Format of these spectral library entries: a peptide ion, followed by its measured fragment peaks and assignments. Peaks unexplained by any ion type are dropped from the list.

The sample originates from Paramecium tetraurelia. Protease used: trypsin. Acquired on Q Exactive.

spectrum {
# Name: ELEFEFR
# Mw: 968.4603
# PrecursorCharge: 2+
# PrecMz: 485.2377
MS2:
(102.056 62) <a1>
(120.082 42) <F immonium>
(175.120 42) <y1>
(215.140 78) <a2>
(225.121 31) <b2-H2O>
(243.135 13) <b2>
(249.125 12) <internal-EF-CO>
(277.119 13) <internal-EF>
(305.164 18) <y2-NH3>
(322.188 95) <y2>
(451.230 37) <y3>
(598.299 100) <y4>
(709.330 33) <y5-H2O>
(727.341 83) <y5>
}
Estimated probability: 99%

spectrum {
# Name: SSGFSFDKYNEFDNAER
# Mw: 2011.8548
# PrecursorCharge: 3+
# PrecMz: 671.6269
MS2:
(102.056 29) <E immonium>
(120.082 100) <F immonium>
(136.077 23) <Y immonium>
(157.062 21) <b2-H2O>
(214.084 29) <b3-H2O>
(489.241 39) <y4>
(604.265 33) <y5>
(751.340 55) <y6>
(809.346 11) <y13-NH3^2+>
(817.853 27) <y13^2+>
(880.379 23) <y7>
(994.422 57) <y8>
(1157.485 61) <y9>
}
Estimated probability: 99%

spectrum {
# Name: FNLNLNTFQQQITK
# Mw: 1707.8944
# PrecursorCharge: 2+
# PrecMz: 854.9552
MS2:
(120.082 79) <F immonium>
(129.102 16) <y1-H2O>
(130.084 8) <y1-NH3>
(147.113 10) <y1>
(200.139 16) <internal-NL-CO>
(228.135 27) <internal-NL>
(234.125 10) <a2>
(245.093 16) <b2-NH3>
(248.161 28) <y2>
(257.126 11) <internal-QQ>
(262.120 100) <b2>
(342.179 4) <internal-NLN>
(358.176 8) <b3-NH3>
(361.245 13) <y3>
(375.204 19) <b3>
(585.306 4) <b5-NH3>
(600.340 8) <y5-NH3>
(602.326 10) <b5>
(617.364 17) <y5>
(745.423 19) <y6>
(892.492 32) <y7>
(993.537 29) <y8>
(1090.552 12) <y9-NH3>
(1107.580 48) <y9>
(1220.655 21) <y10>
(1334.700 22) <y11>
}
Estimated probability: 99%

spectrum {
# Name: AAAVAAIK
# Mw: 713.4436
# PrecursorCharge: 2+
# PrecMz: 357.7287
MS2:
(115.088 100) <a2>
(129.102 21) <y1-H2O>
(130.084 14) <y1-NH3>
(147.114 37) <y1>
(171.114 29) <internal-AV>
(214.119 11) <b3>
(242.150 74) <internal-AAV>
(256.165 5) <internal-AAI>
(260.197 28) <y2>
(313.188 47) <b4>
(331.235 13) <y3>
(384.224 10) <b5>
(402.271 40) <y4>
(501.337 30) <y5>
(572.377 49) <y6>
(643.409 7) <y7>
}
Estimated probability: 99%

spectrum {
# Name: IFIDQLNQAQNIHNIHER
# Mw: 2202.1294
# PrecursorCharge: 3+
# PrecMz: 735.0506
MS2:
(110.073 31) <H immonium>
(120.082 53) <F immonium>
(175.119 20) <y1>
(233.166 100) <a2>
(261.158 89) <b2>
(357.178 25) <internal-IDQ>
(441.223 14) <y3>
(668.346 13) <y5>
(737.365 26) <y12^2+>
(793.908 14) <y13^2+>
(805.405 35) <y6>
(849.433 21) <y14-NH3^2+>
(915.448 42) <y15^2+>
(918.499 10) <y7>
(971.993 27) <y16^2+>
(1160.590 16) <y9>
}
Estimated probability: 99%